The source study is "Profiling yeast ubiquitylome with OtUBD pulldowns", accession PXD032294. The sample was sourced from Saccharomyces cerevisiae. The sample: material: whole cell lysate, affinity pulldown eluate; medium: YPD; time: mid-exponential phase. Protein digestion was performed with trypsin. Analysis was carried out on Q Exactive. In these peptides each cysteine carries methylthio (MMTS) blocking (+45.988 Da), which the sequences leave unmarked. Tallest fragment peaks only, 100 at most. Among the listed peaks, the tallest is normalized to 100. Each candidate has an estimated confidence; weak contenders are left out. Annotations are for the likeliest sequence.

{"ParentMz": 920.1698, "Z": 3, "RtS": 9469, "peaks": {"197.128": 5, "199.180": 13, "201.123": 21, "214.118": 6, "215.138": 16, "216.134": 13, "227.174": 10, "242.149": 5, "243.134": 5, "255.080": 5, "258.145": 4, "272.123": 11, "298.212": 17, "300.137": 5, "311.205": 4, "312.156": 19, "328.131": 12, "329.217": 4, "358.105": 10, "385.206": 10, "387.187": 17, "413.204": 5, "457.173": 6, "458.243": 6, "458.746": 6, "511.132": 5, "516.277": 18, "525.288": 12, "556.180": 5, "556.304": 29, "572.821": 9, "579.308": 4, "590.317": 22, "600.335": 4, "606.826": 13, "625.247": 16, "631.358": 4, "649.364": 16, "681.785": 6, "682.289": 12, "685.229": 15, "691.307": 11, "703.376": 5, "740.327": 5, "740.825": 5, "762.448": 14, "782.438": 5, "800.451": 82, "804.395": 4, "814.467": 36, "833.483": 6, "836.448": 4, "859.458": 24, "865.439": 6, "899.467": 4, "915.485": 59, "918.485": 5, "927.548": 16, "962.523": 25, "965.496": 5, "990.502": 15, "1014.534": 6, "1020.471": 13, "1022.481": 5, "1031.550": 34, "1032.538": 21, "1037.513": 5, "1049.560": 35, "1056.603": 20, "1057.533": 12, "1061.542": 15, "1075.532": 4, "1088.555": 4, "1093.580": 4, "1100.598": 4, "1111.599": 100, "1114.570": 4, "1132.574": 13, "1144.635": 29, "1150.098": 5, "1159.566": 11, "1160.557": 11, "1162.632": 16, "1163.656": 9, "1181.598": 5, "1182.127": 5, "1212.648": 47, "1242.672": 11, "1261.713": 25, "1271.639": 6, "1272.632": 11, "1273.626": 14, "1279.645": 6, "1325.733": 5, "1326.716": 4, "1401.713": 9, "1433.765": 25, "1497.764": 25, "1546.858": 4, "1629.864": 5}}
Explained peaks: 590.317 [y(5)+] | 800.451 [y(7)+ +PI] | 915.485 [y(8)+ +D] | 458.243 [y(8)++] | 1014.534 [y(9)+ +V] | 1111.599 [y(10)+ +P] | 556.304 [y(10)++] | 1212.648 [y(11)+ +T] | 606.826 [y(11)++] | 1325.733 [y(12)+ +I] | 1497.764 [y(14)+ +GD] | 1181.598 [y(22)++] | 298.212 [b(3)+ +IAL] | 649.364 [b(6)+ +VHD] | 762.448 [b(7)+ +I] | 833.483 [b(8)+ +A] | 962.523 [b(9)+ +E] | 1049.560 [b(10)+ +S] | 525.288 [b(10)++] | 1162.632 [b(11)+ +L] | 1261.713 [b(12)+ +V] | 631.358 [b(12)++] | 1433.765 [b(14)+ +GD] | 1546.858 [b(15)+ +I] | 258.145 [y(2)-H2O+] | 387.187 [y(3)-H2O+] | 782.438 [y(7)-H2O+] | 1093.580 [y(10)-H2O+] | 990.502 [y(19)-NH3++] | 1031.550 [b(10)-H2O+] | 516.277 [b(10)-H2O++] | 1144.635 [b(11)-H2O+] | 572.821 [b(11)-H2O++] | 1629.864 [b(16)-H2O+] | 197.128 [internal PV] | 201.123 [internal SL] | 215.138 [internal IT] | 272.123 [internal VGD] | 312.156 [internal PVD] | 385.206 [internal LVGD] | 413.204 [internal TPVD] | 458.746 [y(8)++ isotope]
Best candidate: IALVHDIAESLVGDITPVDPIGKEEK
Match probability: 0.99
Other candidates: none found
Precursor mass error: +2.7 ppm | Intensity explained: 61% | Bond coverage: 16 of 25 | Protein: 5'-deoxynucleotidase YBR242W (YBR242W, P38331) | Position in protein: 104-129 | Protein's organism: Saccharomyces cerevisiae
Looks chimeric with: DVHDGHEENFSIVFAAMGVNLETAR (3+, m/z 920.10): 703.376 [y(6)+] | 859.458 [y(8)+] | 1061.542 [y(10)+] | 1132.574 [y(11)+] | 1279.645 [y(12)+]